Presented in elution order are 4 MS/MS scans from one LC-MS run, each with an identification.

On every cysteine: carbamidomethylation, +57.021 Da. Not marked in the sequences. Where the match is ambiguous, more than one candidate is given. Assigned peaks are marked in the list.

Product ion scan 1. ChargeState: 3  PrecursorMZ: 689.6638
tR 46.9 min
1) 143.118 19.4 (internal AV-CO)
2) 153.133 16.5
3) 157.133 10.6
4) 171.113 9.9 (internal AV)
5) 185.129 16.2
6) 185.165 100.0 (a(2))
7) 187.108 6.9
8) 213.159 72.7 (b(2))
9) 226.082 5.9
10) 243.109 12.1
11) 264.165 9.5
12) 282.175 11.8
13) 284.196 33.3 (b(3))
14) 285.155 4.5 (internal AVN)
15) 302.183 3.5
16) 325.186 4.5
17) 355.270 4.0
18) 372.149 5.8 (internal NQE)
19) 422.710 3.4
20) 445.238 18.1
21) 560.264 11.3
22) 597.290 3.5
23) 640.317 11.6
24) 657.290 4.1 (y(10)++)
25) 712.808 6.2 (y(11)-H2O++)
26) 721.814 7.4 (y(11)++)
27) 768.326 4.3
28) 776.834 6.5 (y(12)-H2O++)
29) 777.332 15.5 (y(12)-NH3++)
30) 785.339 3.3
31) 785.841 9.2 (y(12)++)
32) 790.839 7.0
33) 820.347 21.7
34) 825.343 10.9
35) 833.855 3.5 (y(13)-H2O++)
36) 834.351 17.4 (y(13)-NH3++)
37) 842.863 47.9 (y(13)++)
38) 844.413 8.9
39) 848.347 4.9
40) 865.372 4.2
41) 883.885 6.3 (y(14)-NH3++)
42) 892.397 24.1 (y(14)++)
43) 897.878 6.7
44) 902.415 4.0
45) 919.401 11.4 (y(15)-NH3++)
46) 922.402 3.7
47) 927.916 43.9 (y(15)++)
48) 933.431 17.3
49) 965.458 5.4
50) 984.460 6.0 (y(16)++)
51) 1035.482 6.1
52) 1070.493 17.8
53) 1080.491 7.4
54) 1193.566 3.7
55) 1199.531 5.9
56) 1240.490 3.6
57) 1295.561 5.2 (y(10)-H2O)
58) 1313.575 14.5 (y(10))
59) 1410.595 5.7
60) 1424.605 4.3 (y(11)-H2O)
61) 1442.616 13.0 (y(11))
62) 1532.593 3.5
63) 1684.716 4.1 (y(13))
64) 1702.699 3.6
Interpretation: VLAVNQEN[Deamidated]EKLMEEYEK, 90%
Chemical formula: C89H143N21O33S
Monoisotopic mass: 2065.9878 Da
Bonds covered: 7 of 16

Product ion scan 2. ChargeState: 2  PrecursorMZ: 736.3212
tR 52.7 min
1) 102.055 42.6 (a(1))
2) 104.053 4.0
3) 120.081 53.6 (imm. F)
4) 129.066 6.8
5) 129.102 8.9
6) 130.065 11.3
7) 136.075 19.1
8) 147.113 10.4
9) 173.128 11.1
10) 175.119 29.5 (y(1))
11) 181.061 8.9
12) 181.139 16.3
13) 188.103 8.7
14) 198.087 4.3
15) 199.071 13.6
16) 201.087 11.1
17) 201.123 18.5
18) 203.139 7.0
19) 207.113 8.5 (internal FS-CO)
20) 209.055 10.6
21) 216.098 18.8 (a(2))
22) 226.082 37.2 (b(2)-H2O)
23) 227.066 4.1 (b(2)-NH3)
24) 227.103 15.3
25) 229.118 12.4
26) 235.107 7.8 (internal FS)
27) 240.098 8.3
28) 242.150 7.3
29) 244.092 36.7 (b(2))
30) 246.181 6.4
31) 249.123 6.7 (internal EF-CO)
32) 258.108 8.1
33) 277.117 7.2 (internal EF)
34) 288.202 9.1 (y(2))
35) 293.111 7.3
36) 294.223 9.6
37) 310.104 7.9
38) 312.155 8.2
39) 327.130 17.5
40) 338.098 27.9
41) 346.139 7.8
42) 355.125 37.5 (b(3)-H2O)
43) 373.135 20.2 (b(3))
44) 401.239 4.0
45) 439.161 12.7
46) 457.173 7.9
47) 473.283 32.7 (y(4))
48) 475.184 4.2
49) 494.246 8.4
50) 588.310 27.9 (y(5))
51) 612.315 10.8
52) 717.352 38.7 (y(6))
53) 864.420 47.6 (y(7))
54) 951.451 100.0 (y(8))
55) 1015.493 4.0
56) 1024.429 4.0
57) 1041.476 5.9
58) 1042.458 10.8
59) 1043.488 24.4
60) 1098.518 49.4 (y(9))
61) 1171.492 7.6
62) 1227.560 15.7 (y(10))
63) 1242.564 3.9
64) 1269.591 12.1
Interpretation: ENEFSFEDNAIR selected as M+1, 90%
Chemical formula: C63H91N17O24
Monoisotopic mass: 1469.6423 Da
Bonds covered: 9 of 11

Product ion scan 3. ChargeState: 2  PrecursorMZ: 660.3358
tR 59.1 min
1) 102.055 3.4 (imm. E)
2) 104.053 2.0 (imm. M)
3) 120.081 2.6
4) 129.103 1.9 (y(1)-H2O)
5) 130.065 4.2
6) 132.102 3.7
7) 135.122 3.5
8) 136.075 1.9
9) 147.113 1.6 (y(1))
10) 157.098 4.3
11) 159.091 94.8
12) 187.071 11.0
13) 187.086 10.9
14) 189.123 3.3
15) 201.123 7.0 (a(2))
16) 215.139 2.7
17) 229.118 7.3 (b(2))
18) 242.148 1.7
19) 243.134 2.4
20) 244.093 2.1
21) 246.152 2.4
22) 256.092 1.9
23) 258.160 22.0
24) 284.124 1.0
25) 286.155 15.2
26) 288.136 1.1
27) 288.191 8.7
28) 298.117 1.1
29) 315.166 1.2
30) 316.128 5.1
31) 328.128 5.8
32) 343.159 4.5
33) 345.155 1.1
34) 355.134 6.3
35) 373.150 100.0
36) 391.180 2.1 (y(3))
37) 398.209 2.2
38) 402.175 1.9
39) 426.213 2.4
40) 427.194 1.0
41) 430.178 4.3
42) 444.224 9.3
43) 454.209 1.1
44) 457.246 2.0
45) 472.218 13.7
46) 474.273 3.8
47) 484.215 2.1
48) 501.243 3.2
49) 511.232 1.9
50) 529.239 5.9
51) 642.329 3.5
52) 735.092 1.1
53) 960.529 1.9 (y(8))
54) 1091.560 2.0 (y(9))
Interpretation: VEMTLEILN[Deamidated]EK, 90%
Chemical formula: C57H98N12O21S
Monoisotopic mass: 1318.6690 Da
Bonds covered: 4 of 10

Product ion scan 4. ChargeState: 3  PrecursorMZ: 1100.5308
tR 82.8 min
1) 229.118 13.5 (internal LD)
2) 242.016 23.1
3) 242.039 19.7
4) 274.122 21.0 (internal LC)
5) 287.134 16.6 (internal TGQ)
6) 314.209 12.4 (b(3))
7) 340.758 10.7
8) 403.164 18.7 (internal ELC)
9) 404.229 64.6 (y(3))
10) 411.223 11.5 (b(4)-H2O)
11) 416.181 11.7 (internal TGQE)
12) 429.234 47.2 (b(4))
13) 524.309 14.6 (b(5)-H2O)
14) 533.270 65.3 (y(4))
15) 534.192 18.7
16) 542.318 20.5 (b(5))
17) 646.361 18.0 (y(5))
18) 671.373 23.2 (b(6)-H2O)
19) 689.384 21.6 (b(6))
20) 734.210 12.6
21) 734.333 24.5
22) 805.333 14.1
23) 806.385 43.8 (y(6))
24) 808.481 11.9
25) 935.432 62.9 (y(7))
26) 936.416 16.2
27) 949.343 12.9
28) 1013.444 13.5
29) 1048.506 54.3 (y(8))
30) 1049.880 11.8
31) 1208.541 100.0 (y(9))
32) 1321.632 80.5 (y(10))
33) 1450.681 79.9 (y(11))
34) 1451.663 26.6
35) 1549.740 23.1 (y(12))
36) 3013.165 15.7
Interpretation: SLLDLFLDM[Oxidation]EAATGQEVELCLECIEWAK, 90%
Chemical formula: C144H227N33O49S3
Monoisotopic mass: 3298.5448 Da
Bonds covered: 14 of 27

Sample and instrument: Source organism: Homo sapiens. Steady-state SILAC comparison of autophagy-deficient (Atg5 knockout) and wild-type primary human fibroblasts. Heavy-labeled wild-type cells with vector were mixed 1:1 with unlabeled Atg5-/- cells from quiescent cultures, then fractionated and analyzed by LC-MS/MS. Lysis, acetone precipitation, two-step trypsin digestion, high-pH fractionation into 8 fractions, nano-LC (3 h gradient, C18) on an Orbitrap mass spectrometer, MaxQuant SILAC quantification. Experimental condition: run type: fraction series; material: primary fibroblasts, quiescent; genotype: mixed 1:1: Atg5 knockout and wild type with vector; method: SILAC 13C6 Arg/Lys heavy (wild type) vs light (Atg5-/-), high-pH fractionation, Q Exactive; silac mix: heavy wild type plus vector, light Atg5-/-; fraction: fraction 2. The proteins were cleaved with trypsin. Fragmentation | HCD.